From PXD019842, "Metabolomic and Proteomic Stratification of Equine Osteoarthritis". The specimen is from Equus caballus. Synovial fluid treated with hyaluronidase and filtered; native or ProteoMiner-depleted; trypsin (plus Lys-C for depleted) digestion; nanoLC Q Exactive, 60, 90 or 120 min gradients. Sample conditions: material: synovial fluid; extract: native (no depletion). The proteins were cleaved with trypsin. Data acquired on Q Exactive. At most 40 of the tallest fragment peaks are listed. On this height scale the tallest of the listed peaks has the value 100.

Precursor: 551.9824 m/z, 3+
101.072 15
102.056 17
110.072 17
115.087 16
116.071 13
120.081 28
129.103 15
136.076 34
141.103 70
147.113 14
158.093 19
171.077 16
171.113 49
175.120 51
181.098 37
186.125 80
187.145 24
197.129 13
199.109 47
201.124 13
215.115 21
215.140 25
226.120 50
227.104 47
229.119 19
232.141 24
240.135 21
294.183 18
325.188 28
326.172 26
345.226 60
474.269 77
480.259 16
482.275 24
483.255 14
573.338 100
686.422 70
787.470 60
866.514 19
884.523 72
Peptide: K[Carboxymethyl]APQVSTPTLVEIGR
Probability correct: 0.40
Close rivals: [Carboxymethyl]-KAPQVSTPTLVEIGR (0.25); other (0.35)
Too few site-determining ions to place the modification firmly.
Neutral mass: 1652.925 Da
Peaks accounted for, assuming the first:
101.072	imm(Q)
102.056	imm(E)
158.093	y1-NH3+
171.113	int IG
175.120	y1+
181.098	int TP-H2O
187.145	int TL-CO
197.129	int TL-H2O
199.109	int TP
201.124	int VE-CO
215.115	y2-NH3+
215.140	int TL
226.120	int PQ
229.119	int VE
232.141	y2+
240.135	b2-H2O+
325.188	int PQV
345.226	y3+
474.269	y4+
483.255	b4+
573.338	y5+
686.422	y6+
787.470	y7+
866.514	y8-H2O+
884.523	y8+